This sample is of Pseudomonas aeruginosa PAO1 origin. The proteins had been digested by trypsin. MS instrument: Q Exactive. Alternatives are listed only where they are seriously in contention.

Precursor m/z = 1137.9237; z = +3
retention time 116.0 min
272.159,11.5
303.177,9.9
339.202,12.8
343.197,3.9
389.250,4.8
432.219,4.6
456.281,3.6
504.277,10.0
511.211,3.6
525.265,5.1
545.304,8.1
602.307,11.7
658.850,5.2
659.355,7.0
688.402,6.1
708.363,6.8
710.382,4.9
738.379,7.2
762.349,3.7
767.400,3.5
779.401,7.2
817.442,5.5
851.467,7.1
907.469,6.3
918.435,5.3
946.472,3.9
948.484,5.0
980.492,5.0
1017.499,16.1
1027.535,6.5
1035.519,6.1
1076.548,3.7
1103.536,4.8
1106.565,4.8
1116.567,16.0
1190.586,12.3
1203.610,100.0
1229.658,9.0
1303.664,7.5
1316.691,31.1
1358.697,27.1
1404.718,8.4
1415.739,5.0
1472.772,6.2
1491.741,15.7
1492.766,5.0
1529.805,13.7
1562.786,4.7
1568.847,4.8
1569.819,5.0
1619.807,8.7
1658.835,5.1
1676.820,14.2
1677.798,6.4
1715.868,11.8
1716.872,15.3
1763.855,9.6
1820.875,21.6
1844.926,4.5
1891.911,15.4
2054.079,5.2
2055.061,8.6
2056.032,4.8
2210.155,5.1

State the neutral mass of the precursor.
(m/z − 1.00728) × 3 = 3410.749 Da.

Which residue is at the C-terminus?
R = arginine.

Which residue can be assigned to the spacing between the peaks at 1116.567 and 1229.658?
Measured gap 113.091 versus residue mass 113.084: a match to leucine or isoleucine (L/I).

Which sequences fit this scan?
AAISDKTC[Carbamidomethyl]AVVLEPIQGEGGVLPAQQAYLEGAR, probability 99%

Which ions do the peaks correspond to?
- 272.159: int(AIS)
- 303.177: y3
- 339.202: int(PIQ)
- 343.197: b4
- 432.219: y4
- 525.265: int(PIQGE)
- 545.304: y5
- 602.307: y11²⁺
- 658.850: y12²⁺
- 659.355: y12²⁺ iso1
- 708.363: y6
- 779.401: y7
- 907.469: y8
- 918.435: b9
- 1017.499: b10
- 1027.535: y20²⁺
- 1035.519: y9
- 1106.565: y10
- 1116.567: b11
- 1203.610: y11
- 1229.658: b12
- 1316.691: y12
- 1358.697: b13
- 1404.718: y27-H2O²⁺
- 1472.772: y14
- 1529.805: y15
- 1568.847: b15
- 1658.835: y16
- 1715.868: y17
- 1716.872: y17 iso1
- 2054.079: y20

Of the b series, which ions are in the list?
b4, b9, b10, b11, b12, b13 and b15.

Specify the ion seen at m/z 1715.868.
m/z 1715.868 is y17: the last 17 residues (GEGGVLPAQQAYLEGAR), charge 1+.